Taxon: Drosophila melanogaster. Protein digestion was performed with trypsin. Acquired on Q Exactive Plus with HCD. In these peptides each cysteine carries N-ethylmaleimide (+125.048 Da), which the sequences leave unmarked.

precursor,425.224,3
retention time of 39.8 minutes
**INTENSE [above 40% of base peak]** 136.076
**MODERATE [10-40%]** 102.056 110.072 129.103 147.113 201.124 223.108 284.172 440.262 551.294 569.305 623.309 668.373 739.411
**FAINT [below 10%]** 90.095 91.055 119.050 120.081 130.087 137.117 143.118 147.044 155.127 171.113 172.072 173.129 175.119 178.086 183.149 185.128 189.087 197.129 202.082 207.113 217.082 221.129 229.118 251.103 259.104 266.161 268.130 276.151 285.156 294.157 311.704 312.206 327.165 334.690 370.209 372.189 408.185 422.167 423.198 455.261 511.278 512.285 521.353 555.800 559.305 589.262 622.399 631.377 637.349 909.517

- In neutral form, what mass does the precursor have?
  (m/z − 1.00728) × 3 = 1272.650 Da.

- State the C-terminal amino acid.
  K (lysine).

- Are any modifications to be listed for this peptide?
  Nope.

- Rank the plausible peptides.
  YSNGLAVEGVHK [0.99]

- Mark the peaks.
  - imm. Y, 136.08
- int(VE-CO), 201.12
- y5, 569.31
- y7, 739.41
- y6, 668.37
- y4, 440.26
- a2, 223.11
- y2, 284.17
- y1-H2O, 129.10
- y5-H2O, 551.29
- y1, 147.11
- imm. H, 110.07
- imm. E, 102.06
- int(SNG), 259.10
- y5^2+, 285.16
- int(GL-CO), 143.12
- b2, 251.10
- y5-H2O^2+, 276.15
- y6^2+, 334.69
- y2-H2O, 266.16
- int(NG), 172.07
- y11^2+, 555.80
- int(VE), 229.12
- int(LA), 185.13
- int(GL), 171.11
- y7^2+, 370.21
- y1-NH3, 130.09
- y9^2+, 455.26
- int(EGVH), 423.20
- int(SN), 202.08
- y10^2+, 512.29
- b4, 422.17
- b6-NH3, 589.26
- y9, 909.52
- int(GVH), 294.16
- int(SNGL), 372.19

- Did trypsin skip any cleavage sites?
  No site was missed.

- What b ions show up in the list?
  b2 and b4.

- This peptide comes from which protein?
  Nicalin (CG4972, Q8MZ34), residues 348 to 359 (shared; other genes: 1).